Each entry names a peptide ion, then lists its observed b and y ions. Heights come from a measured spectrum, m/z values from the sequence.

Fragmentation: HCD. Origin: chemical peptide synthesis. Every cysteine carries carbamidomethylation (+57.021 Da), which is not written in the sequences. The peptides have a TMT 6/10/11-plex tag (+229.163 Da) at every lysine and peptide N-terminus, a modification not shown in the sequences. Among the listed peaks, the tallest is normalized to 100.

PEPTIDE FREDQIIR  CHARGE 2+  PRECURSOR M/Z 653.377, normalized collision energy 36
175.119 (Intensität 87.99) <y1>
288.203 (Intensität 10.00) <y2>
377.239 (Intensität 45.00) <b1>
389.208 (Intensität 33.01) <b4(2+)>
453.238 (Intensität 18.01) <b5(2+)>
509.780 (Intensität 28.00) <b6(2+)>
529.346 (Intensität 100.00) <y4>
533.340 (Intensität 3.00) <b2>
566.322 (Intensität 25.00) <b7(2+)>
662.382 (Intensität 3.00) <b3>
773.415 (Intensität 12.00) <y6>
777.409 (Intensität 79.00) <b4>
905.468 (Intensität 12.00) <b5>
1018.552 (Intensität 18.99) <b6>
1131.636 (Intensität 38.99) <b7>

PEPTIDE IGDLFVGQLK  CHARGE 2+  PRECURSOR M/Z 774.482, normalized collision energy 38
343.254 (Intensität 30.00) <b1>
376.276 (Intensität 47.00) <y1>
400.276 (Intensität 9.00) <b2>
489.360 (Intensität 22.00) <y2>
515.303 (Intensität 100.00) <b3>
617.418 (Intensität 8.00) <y3>
628.387 (Intensität 25.00) <b4>
674.440 (Intensität 39.99) <y4>
773.508 (Intensität 18.99) <y5>
775.455 (Intensität 34.01) <b5>
874.524 (Intensität 15.00) <b6>
920.577 (Intensität 12.00) <y6>
931.545 (Intensität 6.00) <b7>
1033.661 (Intensität 18.01) <y7>
1059.604 (Intensität 12.00) <b8>
1148.688 (Intensität 2.00) <y8>
1172.688 (Intensität 5.00) <b9>
1205.709 (Intensität 13.00) <y9>

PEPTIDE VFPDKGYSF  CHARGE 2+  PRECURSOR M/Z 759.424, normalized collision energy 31
329.239 (Intensität 64.99) <b1>
476.307 (Intensität 54.98) <b2>
521.774 (Intensität 5.00) <y7(2+)>
523.326 (Intensität 12.00) <b5(2+)>
551.837 (Intensität 11.00) <b6(2+)>
595.308 (Intensität 8.00) <y8(2+)>
633.368 (Intensität 37.99) <b7(2+)>
676.884 (Intensität 38.99) <b8(2+)>
688.387 (Intensität 58.98) <b4>
830.461 (Intensität 73.00) <y5>
945.488 (Intensität 8.00) <y6>
1042.541 (Intensität 100.00) <y7>
1189.609 (Intensität 93.02) <y8>

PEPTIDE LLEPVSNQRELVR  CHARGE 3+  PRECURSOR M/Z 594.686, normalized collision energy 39
175.119 (Intensität 60.01) <y1>
274.187 (Intensität 4.00) <y2>
336.711 (Intensität 1.00) <y5(2+)>
343.254 (Intensität 27.00) <b1>
387.271 (Intensität 12.00) <y3>
400.741 (Intensität 3.00) <y6(2+)>
456.338 (Intensität 29.00) <b2>
457.762 (Intensität 2.00) <y7(2+)>
501.278 (Intensität 3.00) <y8(2+)>
516.314 (Intensität 10.00) <y4>
585.381 (Intensität 100.00) <b3>
599.339 (Intensität 60.01) <y10(2+)>
633.872 (Intensität 5.00) <b9(2+)>
663.860 (Intensität 7.00) <y11(2+)>
682.434 (Intensität 4.00) <b4>
698.393 (Intensität 13.00) <b10(2+)>
720.402 (Intensität 17.00) <y12(2+)>
754.935 (Intensität 13.00) <b11(2+)>
781.502 (Intensität 7.00) <b5>
804.470 (Intensität 14.00) <b12(2+)>
868.534 (Intensität 2.00) <b6>
1197.670 (Intensität 2.00) <y10>

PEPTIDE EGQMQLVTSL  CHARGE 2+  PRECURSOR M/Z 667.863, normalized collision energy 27
132.102 (Intensität 6.25) <y1>
219.134 (Intensität 43.77) <y2>
320.182 (Intensität 42.52) <y3>
359.213 (Intensität 1.25) <b1>
419.250 (Intensität 5.00) <y4>
532.334 (Intensität 1.25) <y5>
544.293 (Intensität 27.50) <b3>
675.333 (Intensität 20.01) <b4>
803.392 (Intensität 100.00) <b5>
916.476 (Intensität 100.00) <b6>
1015.544 (Intensität 85.04) <b7>
1116.592 (Intensität 20.01) <b8>

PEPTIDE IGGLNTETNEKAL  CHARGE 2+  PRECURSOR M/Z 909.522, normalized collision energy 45
343.254 (Intensität 91.02) <b1>
400.276 (Intensität 66.02) <b2>
457.297 (Intensität 100.00) <b3>
560.397 (Intensität 29.00) <y3>
570.381 (Intensität 37.01) <b4>
684.424 (Intensität 49.00) <b5>
689.440 (Intensität 10.00) <y4>
785.472 (Intensität 15.00) <b6>
803.482 (Intensität 8.00) <y5>
904.530 (Intensität 8.00) <y6>
914.514 (Intensität 18.99) <b7>
1015.562 (Intensität 6.00) <b8>
1033.573 (Intensität 3.00) <y7>
1129.605 (Intensität 7.00) <b9>
1134.620 (Intensität 2.00) <y8>
1258.648 (Intensität 4.00) <b10>

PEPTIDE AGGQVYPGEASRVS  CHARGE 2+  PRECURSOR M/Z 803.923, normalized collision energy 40
205.118 (Intensität 5.00) <y2>
301.207 (Intensität 36.01) <b1>
358.229 (Intensität 17.00) <b2>
361.219 (Intensität 5.00) <y3>
401.706 (Intensität 1.00) <y8(2+)>
415.250 (Intensität 20.00) <b3>
448.251 (Intensität 5.00) <y4>
519.289 (Intensität 36.01) <y5>
543.309 (Intensität 100.00) <b4>
642.377 (Intensität 91.02) <b5>
648.331 (Intensität 5.00) <y6>
701.867 (Intensität 29.00) <b12(2+)>
705.353 (Intensität 5.00) <y7>
751.402 (Intensität 4.00) <b13(2+)>
802.405 (Intensität 40.99) <y8>
805.441 (Intensität 68.02) <b6>
959.515 (Intensität 5.00) <b8>
965.469 (Intensität 17.00) <y9>
1064.537 (Intensität 7.00) <y10>
1088.557 (Intensität 9.00) <b9>
1159.594 (Intensität 3.00) <b10>
1192.596 (Intensität 2.00) <y11>
1246.627 (Intensität 3.00) <b11>
1249.617 (Intensität 4.00) <y12>
1306.639 (Intensität 12.00) <y13>

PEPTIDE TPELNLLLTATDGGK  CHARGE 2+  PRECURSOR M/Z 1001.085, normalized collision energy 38
331.218 (Intensität 85.01) <b1>
376.276 (Intensität 22.00) <y1>
433.297 (Intensität 10.00) <y2>
490.319 (Intensität 100.00) <y3>
557.313 (Intensität 32.01) <b3>
605.346 (Intensität 17.00) <y4>
670.397 (Intensität 16.00) <b4>
706.393 (Intensität 27.00) <y5>
777.430 (Intensität 27.00) <y6>
784.440 (Intensität 32.01) <b5>
835.980 (Intensität 2.00) <y14(2+)>
878.478 (Intensität 37.99) <y7>
897.524 (Intensität 29.00) <b6>
991.562 (Intensität 31.01) <y8>
1010.608 (Intensität 25.00) <b7>
1104.646 (Intensität 15.00) <y9>
1123.692 (Intensität 12.00) <b8>
1217.730 (Intensität 6.00) <y10>
1224.740 (Intensität 4.00) <b9>
1295.777 (Intensität 2.00) <b10>
1331.773 (Intensität 6.00) <y11>
1396.825 (Intensität 1.00) <b11>
1444.857 (Intensität 2.00) <y12>
1511.852 (Intensität 5.00) <b12>
1670.953 (Intensität 8.00) <y14>

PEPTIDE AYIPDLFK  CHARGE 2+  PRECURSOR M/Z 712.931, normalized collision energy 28
301.207 (Intensität 26.00) <b1>
376.276 (Intensität 17.00) <y1>
424.758 (Intensität 3.00) <y5(2+)>
464.271 (Intensität 43.99) <b2>
523.344 (Intensität 9.00) <y2>
577.355 (Intensität 100.00) <b3>
636.428 (Intensität 43.99) <y3>
751.455 (Intensität 3.00) <y4>
789.434 (Intensität 37.01) <b5>
848.508 (Intensität 97.02) <y5>
902.518 (Intensität 4.00) <b6>
961.592 (Intensität 11.00) <y6>
1049.587 (Intensität 4.00) <b7>
1124.655 (Intensität 11.00) <y7>

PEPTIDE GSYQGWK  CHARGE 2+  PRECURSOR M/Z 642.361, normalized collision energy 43
287.192 (Intensität 50.00) <b1>
374.224 (Intensität 85.99) <b2>
376.276 (Intensität 100.00) <y1>
537.287 (Intensität 54.98) <b3>
562.355 (Intensität 29.00) <y2>
619.377 (Intensität 52.98) <y3>
665.346 (Intensität 52.00) <b4>
722.367 (Intensität 39.99) <b5>
747.435 (Intensität 14.00) <y4>
908.446 (Intensität 9.00) <b6>
910.498 (Intensität 8.00) <y5>
997.530 (Intensität 4.00) <y6>

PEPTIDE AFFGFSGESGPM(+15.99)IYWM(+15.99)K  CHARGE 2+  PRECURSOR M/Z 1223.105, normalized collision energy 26
301.207 (Intensität 79.69) <b1>
376.276 (Intensität 95.65) <y1>
448.276 (Intensität 91.31) <b2>
523.311 (Intensität 63.77) <y2>
595.344 (Intensität 100.00) <b3>
643.827 (Intensität 2.90) <y8(2+)>
652.366 (Intensität 40.58) <b4>
709.390 (Intensität 79.69) <y3>
799.434 (Intensität 85.50) <b5>
872.454 (Intensität 65.23) <y4>
886.466 (Intensität 49.27) <b6>
943.488 (Intensität 15.94) <b7>
985.538 (Intensität 11.60) <y5>
999.471 (Intensität 5.80) <y15(2+)>
1072.530 (Intensität 81.15) <b8>
1073.005 (Intensität 8.70) <y16(2+)>
1132.573 (Intensität 4.35) <y6>
1216.584 (Intensität 40.58) <b10>
1229.626 (Intensität 24.63) <y7>
1286.647 (Intensität 27.54) <y8>
1373.679 (Intensität 31.88) <y9>
1460.672 (Intensität 7.24) <b12>
1502.722 (Intensität 5.80) <y10>
1559.744 (Intensität 8.70) <y11>
1573.756 (Intensität 14.49) <b13>
1646.776 (Intensität 10.14) <y12>
1736.819 (Intensität 10.14) <b14>